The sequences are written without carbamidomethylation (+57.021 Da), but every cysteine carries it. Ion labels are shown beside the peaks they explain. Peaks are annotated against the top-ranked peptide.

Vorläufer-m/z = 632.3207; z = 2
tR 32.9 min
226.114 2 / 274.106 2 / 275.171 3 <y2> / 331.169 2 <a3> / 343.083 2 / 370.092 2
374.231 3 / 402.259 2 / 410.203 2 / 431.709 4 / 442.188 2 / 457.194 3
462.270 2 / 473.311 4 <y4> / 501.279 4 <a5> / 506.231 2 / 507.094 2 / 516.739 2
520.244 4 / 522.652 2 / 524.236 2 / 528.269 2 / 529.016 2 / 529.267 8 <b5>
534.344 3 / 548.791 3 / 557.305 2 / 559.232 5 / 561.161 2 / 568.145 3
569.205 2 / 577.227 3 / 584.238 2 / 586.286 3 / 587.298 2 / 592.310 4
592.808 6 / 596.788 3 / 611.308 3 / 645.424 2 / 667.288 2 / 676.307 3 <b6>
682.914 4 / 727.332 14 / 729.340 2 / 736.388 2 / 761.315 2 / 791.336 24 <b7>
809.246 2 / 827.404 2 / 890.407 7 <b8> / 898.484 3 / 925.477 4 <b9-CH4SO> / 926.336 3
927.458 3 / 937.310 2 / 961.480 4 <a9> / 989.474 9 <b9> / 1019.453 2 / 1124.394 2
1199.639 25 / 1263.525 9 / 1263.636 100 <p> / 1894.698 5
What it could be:
#1 SRDAVM(+15.99)DVVQK (secure)
Mods: oxidation on M6; Elemental formula: C51H90N16O19S; Calculated mass: 1262.6289 Da; Error: -1.6 ppm; Intensity explained: 50%; Bonds covered: 5 of 10; Measured neutral mass: 1262.627 Da; Residues the ladder does not order: S1-V5, Q10-K11

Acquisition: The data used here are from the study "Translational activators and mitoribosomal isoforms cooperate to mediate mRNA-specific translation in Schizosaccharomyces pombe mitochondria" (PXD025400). This one is from Schizosaccharomyces pombe 927. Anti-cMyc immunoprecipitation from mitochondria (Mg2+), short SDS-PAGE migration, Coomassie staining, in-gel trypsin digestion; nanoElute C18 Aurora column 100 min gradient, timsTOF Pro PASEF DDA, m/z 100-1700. Sample details: material: mitochondria; extract: anti-cMyc immunoprecipitate. The digestion used trypsin. MS used: timsTOF Pro.